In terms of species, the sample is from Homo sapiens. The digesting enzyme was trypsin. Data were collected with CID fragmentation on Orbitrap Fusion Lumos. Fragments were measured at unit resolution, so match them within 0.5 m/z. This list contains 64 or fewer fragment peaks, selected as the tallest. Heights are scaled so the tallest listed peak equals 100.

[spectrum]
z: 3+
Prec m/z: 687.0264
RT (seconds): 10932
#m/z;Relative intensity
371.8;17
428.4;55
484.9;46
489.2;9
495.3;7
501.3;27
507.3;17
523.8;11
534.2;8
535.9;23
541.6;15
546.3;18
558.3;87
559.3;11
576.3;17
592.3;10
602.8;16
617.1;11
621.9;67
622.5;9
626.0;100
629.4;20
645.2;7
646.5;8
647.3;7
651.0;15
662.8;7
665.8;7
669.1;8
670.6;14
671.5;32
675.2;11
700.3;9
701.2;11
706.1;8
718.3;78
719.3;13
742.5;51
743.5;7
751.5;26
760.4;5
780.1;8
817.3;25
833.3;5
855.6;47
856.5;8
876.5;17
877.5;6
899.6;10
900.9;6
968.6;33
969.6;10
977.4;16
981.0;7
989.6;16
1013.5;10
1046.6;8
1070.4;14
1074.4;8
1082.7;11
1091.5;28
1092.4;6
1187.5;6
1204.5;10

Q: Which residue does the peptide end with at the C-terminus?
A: Arginine (R)

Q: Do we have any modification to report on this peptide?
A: Yes, this peptide has a TMT 6/10/11-plex tag on the N-terminus, carbamidomethylation on C9 and carbamidomethylation on C11.

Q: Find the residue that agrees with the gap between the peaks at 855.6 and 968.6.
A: The gap equals 113.0 and corresponds to leucine or isoleucine (L/I), which has a residue mass of 113.1.

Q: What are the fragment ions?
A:
501.3: y4
558.3: y5 +G
718.3: y6 +C[+57.0215]
817.3: y7 +V
977.4: y8 +C[+57.0215]
489.2: y8^2
1091.5: y9 +N
546.3: y9^2
1204.5: y10 +I
602.8: y10^2
629.4: b4
855.6: b6 +II
428.4: b6^2
968.6: b7 +I
484.9: b7^2
1082.7: b8 +N
621.9: b9^2 +C[+57.0215]
671.5: b10^2 +V
751.5: b11^2 +C[+57.0215]
700.3: y6-H2O
1074.4: y9-NH3
1187.5: y10-NH3
742.5: b5 or b11-H2O^2
559.3: y5 isotope
719.3: y6 isotope
856.5: b6 isotope
969.6: b7 isotope
1092.4: y9 isotope

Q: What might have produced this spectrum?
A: [+229.1629]-SALQIIINC[+57.0215]VC[+57.0215]GPDNR
How sure: 0.99

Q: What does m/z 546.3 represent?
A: The m/z 546.3 peak is y9^2, meaning the last 9 residues (NCVCGPDNR), charge 2+.

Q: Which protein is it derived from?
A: DDB1- and CUL4-associated factor 1 (DCAF1, Q9Y4B6), residues 680 to 695.

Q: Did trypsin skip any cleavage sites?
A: None were missed.